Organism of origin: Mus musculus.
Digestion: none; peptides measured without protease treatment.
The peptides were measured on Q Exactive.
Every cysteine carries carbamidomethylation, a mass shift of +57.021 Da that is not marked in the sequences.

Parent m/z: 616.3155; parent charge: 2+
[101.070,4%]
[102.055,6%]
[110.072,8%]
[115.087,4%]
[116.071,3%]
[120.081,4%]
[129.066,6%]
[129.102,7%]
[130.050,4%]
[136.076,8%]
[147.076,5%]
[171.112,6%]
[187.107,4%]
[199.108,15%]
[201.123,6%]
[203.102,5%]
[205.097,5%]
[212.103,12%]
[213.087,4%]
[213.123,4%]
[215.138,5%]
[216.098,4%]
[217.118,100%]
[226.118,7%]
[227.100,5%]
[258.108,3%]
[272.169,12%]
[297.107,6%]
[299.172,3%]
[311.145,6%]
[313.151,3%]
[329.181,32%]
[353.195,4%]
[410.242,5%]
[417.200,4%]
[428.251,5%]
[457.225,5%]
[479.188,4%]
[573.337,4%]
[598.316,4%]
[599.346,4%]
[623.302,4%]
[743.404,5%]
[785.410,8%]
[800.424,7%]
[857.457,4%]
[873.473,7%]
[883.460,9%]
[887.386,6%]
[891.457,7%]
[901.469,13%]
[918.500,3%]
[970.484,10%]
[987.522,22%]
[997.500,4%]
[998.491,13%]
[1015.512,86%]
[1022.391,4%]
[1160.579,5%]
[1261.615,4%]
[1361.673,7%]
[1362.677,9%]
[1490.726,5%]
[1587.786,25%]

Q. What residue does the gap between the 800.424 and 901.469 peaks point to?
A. Difference 101.045, in line with threonine (T) (residue mass 101.048).

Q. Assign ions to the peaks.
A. 217.118 (y2), 201.123 (b2), 599.346 (b5), 743.404 (b7), 800.424 (b8), 901.469 (b9), 1015.512 (b10), 102.055 (y1-H2O), 199.108 (y2-H2O), 313.151 (y3-H2O), 883.460 (b9-H2O), 997.500 (b10-H2O), 998.491 (b10-NH3), 873.473 (a9), 987.522 (a10), 212.103 (int NP), 216.098 (int TN)

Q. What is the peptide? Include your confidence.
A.
  LSRLESGGTNPT 99%

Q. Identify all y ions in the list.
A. y2.

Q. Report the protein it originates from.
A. Protein phosphatase 1 regulatory subunit 12B (Ppp1r12b, Q8BG95), residues 828 to 839.